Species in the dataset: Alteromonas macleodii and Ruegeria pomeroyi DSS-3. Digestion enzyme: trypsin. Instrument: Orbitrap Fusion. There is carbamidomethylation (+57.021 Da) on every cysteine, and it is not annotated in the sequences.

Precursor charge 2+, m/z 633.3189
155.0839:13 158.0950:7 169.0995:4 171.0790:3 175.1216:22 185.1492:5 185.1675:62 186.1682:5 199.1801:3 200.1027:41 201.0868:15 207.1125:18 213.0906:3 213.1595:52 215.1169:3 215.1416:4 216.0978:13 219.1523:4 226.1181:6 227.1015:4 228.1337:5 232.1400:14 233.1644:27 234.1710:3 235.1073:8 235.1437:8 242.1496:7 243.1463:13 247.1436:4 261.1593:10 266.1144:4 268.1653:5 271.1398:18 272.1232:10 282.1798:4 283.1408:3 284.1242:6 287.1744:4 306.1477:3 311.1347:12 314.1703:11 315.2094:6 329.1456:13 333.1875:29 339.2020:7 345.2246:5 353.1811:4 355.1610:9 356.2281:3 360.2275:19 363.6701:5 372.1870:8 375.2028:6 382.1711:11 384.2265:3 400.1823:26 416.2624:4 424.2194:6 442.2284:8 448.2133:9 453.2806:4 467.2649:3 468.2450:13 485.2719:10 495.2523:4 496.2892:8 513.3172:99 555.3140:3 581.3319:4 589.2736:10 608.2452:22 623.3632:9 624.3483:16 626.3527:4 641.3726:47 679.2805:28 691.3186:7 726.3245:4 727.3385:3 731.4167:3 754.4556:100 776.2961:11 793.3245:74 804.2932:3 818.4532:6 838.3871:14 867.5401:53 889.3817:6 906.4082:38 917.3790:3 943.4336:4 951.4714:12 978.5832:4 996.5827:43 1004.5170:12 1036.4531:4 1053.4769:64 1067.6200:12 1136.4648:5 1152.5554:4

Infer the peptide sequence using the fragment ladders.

The precursor is at m/z 633.3189, its charge is 2+, and its neutral mass is 1264.623 Da.

y ladder, starting at 19.018 for water plus a proton, read from the C-terminus:
y2 232.1400: +213.1222 = possibly G + R, or N + V (order not shown)
y3 333.1875: +101.0475 = T
y4 448.2133: +115.0258 = D
y5 608.2452: +160.0319 = C(+57.02)
y6 679.2805: +71.0353 = A
y7 793.3245: +114.0440 = N
y8 906.4082: +113.0837 = L/I
y9 1053.4769: +147.0687 = F
y10 1152.5554: +99.0785 = V
Last y -> MH+ (whole peptide): 113.08 = L/I

b fragments, read from the N-terminus, starting with one proton (1.007):
b2 213.1595: +212.1522 = possibly L/I + V (order not shown)
b3 360.2275: +147.0680 = F

Result: LVFLNACDT[213.1222 Da], incomplete where a mass is shown. L stands for leucine or isoleucine, which have the same mass.

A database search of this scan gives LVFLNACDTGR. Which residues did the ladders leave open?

213.1222: GR, 213.123 by calculation
Total: 1264.623 Da calculated, 1264.623 Da from the precursor.

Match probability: 0.99
Labelled peaks:
a(2) 185.1675
b(2) 213.1595
y(2) 232.1400
y(3) 333.1875
b(3) 360.2275
internal FLN 375.2028
y(4) 448.2133
y(5) 608.2452
y(6) 679.2805
y(7)-NH3 776.2961
y(7) 793.3245
y(8)-NH3 889.3817
y(8) 906.4082
y(9)-NH3 1036.4531
y(9) 1053.4769
y(10) 1152.5554
Apparently also in the isolation window: AGAAEILQPALGR, 2+, precursor 633.86. Ions: b(3) 200.1027, b(4) 271.1398, y(3) 345.2246, b(5) 400.1823, y(4) 416.2624, y(5) 513.3172, b(7) 626.3527, y(6) 641.3726, y(7) 754.4556, y(8) 867.5401, y(9) 996.5827, y(10) 1067.6200